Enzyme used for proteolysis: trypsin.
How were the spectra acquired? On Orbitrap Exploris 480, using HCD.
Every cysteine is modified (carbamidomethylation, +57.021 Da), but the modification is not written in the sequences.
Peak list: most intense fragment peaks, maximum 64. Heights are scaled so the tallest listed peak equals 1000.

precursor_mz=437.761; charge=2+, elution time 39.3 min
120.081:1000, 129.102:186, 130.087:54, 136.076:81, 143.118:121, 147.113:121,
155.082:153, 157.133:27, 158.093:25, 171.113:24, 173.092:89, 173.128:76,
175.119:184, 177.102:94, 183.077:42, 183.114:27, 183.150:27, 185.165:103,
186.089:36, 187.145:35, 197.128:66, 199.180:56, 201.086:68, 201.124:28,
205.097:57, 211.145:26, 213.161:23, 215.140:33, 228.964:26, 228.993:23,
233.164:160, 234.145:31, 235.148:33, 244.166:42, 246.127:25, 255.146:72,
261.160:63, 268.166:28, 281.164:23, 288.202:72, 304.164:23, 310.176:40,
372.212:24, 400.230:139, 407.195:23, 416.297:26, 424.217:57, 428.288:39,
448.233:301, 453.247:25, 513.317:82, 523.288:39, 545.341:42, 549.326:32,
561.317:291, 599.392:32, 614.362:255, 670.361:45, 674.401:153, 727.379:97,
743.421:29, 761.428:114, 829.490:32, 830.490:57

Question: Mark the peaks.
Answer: 175.119 = y1 +R, 400.230 = y4 +GAP, 513.317 = y5 +I, 614.362 = y6 +T, 761.428 = y7 +F, 261.160 = b2 +IF, 158.093 = y1-NH3, 255.146 = y2-NH3, 743.421 = y7-H2O, 372.212 = y7-H2O(2+), 233.164 = a2, 120.081 = imm(F)

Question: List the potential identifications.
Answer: IFTIGAPR
Estimated confidence: 0.99

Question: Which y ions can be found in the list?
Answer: y1, y4, y5, y6 and y7.

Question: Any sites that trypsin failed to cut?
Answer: No missed cleavages.

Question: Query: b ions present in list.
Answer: b2.